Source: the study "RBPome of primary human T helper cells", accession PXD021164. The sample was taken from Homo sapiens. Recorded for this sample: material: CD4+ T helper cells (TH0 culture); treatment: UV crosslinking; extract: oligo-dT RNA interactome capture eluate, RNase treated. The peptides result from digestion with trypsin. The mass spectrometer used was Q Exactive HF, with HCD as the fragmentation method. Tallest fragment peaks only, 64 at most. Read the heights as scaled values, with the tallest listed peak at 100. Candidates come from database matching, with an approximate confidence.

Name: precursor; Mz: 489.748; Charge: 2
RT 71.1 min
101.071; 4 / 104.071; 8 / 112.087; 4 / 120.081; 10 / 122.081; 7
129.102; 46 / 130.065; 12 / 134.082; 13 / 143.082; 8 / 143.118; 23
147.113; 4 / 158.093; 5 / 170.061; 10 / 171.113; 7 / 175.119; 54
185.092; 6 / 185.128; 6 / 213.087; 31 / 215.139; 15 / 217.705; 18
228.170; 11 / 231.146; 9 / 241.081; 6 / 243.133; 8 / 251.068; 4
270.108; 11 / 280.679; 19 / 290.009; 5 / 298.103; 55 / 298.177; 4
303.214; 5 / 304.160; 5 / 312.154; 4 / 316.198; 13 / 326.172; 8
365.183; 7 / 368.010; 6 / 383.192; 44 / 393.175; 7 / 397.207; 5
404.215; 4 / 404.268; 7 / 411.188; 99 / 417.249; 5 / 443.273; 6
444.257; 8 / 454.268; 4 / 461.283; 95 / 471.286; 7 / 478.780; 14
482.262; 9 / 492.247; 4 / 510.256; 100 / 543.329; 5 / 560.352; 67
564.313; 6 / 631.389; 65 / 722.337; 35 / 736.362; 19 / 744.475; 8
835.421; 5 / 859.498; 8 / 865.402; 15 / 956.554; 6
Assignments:
112.087	imm R-NH3
120.081	imm F
158.093	y1-NH3
175.119	y1
215.139	a2
243.133	b2
304.160	y2
417.249	y3
564.313	y4
736.362	y5
865.402	y6
Top candidate: IED[Carbamidomethyl]FLER (0.40)